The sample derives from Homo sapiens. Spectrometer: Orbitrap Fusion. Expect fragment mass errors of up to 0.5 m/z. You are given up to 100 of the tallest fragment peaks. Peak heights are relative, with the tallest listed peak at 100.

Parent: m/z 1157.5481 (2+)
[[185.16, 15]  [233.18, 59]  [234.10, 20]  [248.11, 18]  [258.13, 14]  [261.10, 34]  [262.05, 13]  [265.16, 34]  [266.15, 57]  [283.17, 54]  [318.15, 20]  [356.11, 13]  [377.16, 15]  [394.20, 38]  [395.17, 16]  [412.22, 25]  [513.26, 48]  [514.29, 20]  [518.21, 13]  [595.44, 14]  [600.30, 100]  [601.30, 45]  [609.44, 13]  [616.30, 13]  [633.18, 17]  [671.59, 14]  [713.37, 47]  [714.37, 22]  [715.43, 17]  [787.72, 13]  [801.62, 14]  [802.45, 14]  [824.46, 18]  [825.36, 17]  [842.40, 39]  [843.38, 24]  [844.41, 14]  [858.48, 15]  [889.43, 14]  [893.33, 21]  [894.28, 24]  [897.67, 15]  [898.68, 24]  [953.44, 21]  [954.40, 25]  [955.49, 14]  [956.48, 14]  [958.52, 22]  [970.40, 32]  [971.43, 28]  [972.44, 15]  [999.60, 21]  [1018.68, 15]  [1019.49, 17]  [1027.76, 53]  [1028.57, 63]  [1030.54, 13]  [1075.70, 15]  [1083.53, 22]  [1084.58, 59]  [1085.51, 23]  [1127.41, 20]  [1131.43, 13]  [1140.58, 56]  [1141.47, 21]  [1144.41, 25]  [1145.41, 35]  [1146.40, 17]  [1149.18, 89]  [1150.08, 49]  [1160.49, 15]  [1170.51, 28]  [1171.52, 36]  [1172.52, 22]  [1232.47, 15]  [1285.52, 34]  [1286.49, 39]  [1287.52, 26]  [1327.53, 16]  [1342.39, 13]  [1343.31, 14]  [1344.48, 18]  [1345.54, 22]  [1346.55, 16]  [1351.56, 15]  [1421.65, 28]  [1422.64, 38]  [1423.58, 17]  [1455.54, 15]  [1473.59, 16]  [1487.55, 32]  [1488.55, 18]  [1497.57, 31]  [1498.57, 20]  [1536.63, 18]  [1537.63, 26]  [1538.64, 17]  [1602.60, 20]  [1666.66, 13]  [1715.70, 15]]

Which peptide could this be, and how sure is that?
FLGSDEEDK(+8.01)DSLQELSTEQK(+8.01) 99%

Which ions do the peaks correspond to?
- 600.30: y5
- 233.18: a2
- 266.15: y2-NH3
- 283.17: y2
- 1027.76: y18^2
- 513.26: y4
- 713.37: y6
- 601.30: y5 isotope
- 842.40: y7
- 394.20: y3-H2O
- 265.16: y2-H2O
- 261.10: b2
- 1285.52: y11
- 970.40: y8
- 1170.51: y10
- 1421.65: y12
- 412.22: y3
- 1144.41: b10
- 843.38: y7 isotope
- 1083.53: y9
- 714.37: y6 isotope
- 893.33: b8
- 953.44: y8-NH3
- 1127.41: b10-NH3
- 318.15: b3
- 514.29: y4 isotope
- 1536.63: y13
- 1344.48: b12
- 824.46: y7-H2O or y14-H2O^2
- 1327.53: b12-NH3
- 377.16: a4
- 1455.54: b13-NH3

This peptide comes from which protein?
Nuclear pore complex protein Nup88 (NUP88, Q99567), residues 427 to 446.

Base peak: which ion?
For m/z 600.30, the assignment is y5: the last 5 residues (STEQK), charge 1+.